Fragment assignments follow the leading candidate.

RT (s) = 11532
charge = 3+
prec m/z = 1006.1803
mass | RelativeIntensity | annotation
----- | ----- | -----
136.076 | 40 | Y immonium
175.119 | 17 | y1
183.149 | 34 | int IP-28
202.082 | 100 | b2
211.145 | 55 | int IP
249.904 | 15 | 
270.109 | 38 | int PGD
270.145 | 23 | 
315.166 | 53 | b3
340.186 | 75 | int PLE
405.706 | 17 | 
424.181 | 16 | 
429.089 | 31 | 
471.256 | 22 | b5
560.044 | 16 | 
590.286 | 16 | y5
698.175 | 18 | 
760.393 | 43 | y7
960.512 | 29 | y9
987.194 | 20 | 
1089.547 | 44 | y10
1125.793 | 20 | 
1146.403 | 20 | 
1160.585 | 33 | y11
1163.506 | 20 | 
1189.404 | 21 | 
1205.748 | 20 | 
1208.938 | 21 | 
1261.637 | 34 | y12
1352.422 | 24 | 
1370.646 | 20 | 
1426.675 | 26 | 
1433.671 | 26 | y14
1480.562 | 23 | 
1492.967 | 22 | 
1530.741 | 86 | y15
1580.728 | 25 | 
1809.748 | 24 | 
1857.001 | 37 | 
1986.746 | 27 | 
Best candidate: SNLVGMGVIPLEYLPGDTAESLGLTGQER (prob. 0.90)
PTMs: none
Calculated mass: 3015.5223 Da
Precursor mass error: -1.1 ppm
Matched intensity: 60%
Bond coverage: 12 of 28
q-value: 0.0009
Observed mass: 3015.519 Da

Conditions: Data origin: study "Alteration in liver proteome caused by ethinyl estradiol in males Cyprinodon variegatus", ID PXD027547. Taxon: Cyprinodon variegatus. Experimental condition: run type: fraction series; material: liver; sex: male; TMT mix: 5 ethinyl estradiol 100 ng/L pools and 5 solvent control (DMSO) pools; time: 7 days exposure. Digest: trypsin. Acquired on LTQ Orbitrap Elite.